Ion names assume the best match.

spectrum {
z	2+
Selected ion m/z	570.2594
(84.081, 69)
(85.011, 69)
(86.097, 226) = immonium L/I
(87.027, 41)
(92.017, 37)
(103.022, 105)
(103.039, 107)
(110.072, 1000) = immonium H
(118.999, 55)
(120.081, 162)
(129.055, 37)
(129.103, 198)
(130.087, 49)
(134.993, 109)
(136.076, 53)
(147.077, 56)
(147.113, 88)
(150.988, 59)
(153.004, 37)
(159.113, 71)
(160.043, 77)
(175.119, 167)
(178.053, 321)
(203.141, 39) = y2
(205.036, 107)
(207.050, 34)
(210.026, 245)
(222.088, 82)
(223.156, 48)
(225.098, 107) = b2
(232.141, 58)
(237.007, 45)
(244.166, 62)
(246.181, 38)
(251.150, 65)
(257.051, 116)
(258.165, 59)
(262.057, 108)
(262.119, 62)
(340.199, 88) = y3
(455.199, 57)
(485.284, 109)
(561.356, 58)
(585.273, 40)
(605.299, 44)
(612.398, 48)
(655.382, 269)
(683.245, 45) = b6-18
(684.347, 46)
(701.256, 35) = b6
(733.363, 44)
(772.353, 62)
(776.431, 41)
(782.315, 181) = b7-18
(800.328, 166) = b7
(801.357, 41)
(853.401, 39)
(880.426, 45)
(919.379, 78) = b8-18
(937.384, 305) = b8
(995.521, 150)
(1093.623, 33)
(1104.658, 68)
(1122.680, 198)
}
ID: HSEEMSVHIA
Probability correct: 0.50

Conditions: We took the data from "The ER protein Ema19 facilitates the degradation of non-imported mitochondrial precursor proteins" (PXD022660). Organisms in this study: Chlamydomonas reinhardtii and Saccharomyces cerevisiae. Sample conditions: material: cell lysate; medium: full medium with 2% glucose; extract: GFP-Trap co-immunoprecipitation, on-bead tryptic digest. Digestion protease: trypsin. Acquired on Q Exactive HF. The software merged each recognised isotope cluster into one peak at charge 1.